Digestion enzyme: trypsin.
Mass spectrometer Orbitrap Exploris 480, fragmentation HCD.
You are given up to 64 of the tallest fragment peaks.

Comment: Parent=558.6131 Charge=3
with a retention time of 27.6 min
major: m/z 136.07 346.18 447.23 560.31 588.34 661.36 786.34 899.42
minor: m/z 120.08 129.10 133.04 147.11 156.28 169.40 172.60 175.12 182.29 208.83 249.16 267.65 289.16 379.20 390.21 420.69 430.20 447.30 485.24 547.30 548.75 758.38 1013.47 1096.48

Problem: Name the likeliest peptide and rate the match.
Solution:
  YLAHN[Deamidated]GEINTITGNR [high]

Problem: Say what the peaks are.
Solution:
* 136.07 = imm(Y)
* 175.12 = y1
* 249.16 = a2
* 289.16 = y2
* 346.18 = y3
* 379.20 = y7-H2O++
* 430.20 = y4-NH3
* 447.23 = y4
* 485.24 = b4
* 548.75 = b10-H2O++
* 560.31 = y5
* 661.36 = y6
* 758.38 = y7-NH3
* 786.34 = b7
* 899.42 = b8
* 1013.47 = b9
* 1096.48 = b10-H2O